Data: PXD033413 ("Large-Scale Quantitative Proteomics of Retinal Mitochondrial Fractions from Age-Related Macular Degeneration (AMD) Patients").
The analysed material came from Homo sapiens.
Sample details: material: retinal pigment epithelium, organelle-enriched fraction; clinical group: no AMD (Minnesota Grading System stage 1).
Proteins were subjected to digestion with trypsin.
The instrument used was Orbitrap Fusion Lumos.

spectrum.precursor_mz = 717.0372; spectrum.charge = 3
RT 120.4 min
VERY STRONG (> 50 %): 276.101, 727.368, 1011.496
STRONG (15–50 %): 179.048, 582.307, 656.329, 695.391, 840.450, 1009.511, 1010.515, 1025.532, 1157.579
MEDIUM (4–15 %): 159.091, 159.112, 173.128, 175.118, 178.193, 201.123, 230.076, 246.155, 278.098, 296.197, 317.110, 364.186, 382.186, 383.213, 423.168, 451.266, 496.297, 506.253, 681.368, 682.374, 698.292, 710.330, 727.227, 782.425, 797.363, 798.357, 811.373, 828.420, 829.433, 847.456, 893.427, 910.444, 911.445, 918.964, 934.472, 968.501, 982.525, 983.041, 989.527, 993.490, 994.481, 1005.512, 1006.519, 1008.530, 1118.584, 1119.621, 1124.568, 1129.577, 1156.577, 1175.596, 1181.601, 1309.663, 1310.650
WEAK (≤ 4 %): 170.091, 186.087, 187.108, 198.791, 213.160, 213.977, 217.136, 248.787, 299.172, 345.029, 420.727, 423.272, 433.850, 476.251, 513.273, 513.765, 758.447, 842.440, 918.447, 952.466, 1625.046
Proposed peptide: SLLHMISNDIGQLAC(+57.02)LHAR (99%)
Formula: C91H153N29O27S2 | Theoretical neutral mass: 2148.0932 Da | Error: -1.6 ppm | Cleavages seen: 16 of 18 | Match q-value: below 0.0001 | Source protein: 4'-phosphopantetheine phosphatase (PANK4, Q9NVE7) | Protein positions: 294-312 | Taxon: Homo sapiens | Order not shown by the fragments: S1-L2, N8-D9
Ions assigned:
* 173.128 = a2
* 175.118 = y1
* 186.087 = internal GQ
* 201.123 = b2
* 217.136 = b4-H2O²⁺
* 230.076 = internal ND
* 246.155 = y2
* 296.197 = b3-H2O
* 299.172 = internal IGQ
* 317.110 = internal SND
* 364.186 = y6²⁺
* 383.213 = y3
* 420.727 = y7²⁺
* 423.272 = a4
* 451.266 = b4
* 476.251 = y8-NH3²⁺
* 496.297 = y4
* 506.253 = b9²⁺
* 513.273 = y9²⁺
* 582.307 = b5
* 656.329 = y5
* 695.391 = b6
* 710.330 = y6-NH3
* 727.368 = y6
* 782.425 = b7
* 840.450 = y7
* 918.447 = y16²⁺
* 952.466 = b17²⁺
* 968.501 = y8
* 993.490 = b9-H2O
* 994.481 = b9-NH3
* 1011.496 = b9
* 1025.532 = y9
* 1124.568 = b10
* 1181.601 = b11
* 1309.663 = b12